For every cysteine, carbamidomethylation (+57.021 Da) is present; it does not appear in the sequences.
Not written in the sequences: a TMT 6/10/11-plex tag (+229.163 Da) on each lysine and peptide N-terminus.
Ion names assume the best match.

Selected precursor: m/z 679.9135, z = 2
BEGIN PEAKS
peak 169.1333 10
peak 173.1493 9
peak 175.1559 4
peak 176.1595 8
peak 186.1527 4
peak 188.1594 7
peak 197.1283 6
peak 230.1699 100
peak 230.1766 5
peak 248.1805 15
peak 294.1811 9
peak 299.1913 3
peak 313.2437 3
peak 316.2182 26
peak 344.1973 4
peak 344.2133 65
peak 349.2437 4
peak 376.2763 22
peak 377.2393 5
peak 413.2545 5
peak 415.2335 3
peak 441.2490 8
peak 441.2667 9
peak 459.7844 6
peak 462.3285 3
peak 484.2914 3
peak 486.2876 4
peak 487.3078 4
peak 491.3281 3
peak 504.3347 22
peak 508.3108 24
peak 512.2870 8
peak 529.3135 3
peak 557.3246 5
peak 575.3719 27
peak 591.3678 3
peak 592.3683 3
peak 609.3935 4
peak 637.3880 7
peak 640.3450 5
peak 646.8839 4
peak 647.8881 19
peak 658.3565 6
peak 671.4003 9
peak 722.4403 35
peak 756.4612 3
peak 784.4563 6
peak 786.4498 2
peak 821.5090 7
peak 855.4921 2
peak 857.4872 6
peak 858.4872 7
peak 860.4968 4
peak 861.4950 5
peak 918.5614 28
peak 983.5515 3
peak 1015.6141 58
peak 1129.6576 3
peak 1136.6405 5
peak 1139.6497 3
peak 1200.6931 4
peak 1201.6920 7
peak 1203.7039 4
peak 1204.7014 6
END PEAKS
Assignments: y1 (376.2763), y2 (504.3347), y3 (575.3719), y4 (722.4403), y5 (821.5090), y6 (918.5614), y6^2+ (459.7844), y7 (1015.6141), y7^2+ (508.3108), b1 (344.2133), b2 (441.2667), b4 (637.3880), b5 (784.4563), b6 (855.4921), b7 (983.5515), y2-17 (487.3078), a1 (316.2182), a4 (609.3935), a5 (756.4612), precursor-17^2+ (671.4003), internal-PV-28 (169.1333), internal-PV (197.1283), internal-PPV (294.1811), internal-PVF (344.1973), internal-PVFA (415.2335), internal-PPVF (441.2490), internal-PPVFA (512.2870), internal-PPVFAQ (640.3450), cleaved tag (230.1699)
Peptide matches:
1. NPPVFAQK - firm, 99%
Modified residues: only the fixed ones
Molecular formula: C58[13C]8H105N13[15N]2O15
Calculated mass: 1357.8124 Da
Cleavages seen: 7 of 7
Protein: Transforming, acidic coiled-coil containing protein 2 (Tacc2, A0A0G2K598)
Location: 2596-2603
Neutral mass: 1357.812 Da
Order taken from the database: none

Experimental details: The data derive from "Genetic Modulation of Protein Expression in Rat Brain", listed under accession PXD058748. Sample from Rattus norvegicus. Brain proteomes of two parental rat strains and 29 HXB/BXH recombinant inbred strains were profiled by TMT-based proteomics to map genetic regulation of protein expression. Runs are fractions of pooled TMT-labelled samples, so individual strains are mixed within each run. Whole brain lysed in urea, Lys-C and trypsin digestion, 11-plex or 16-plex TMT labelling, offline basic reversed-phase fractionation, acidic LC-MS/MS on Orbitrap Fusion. Protein digestion was performed with trypsin. Instrument used: Orbitrap Fusion. Fragmentation used: HCD.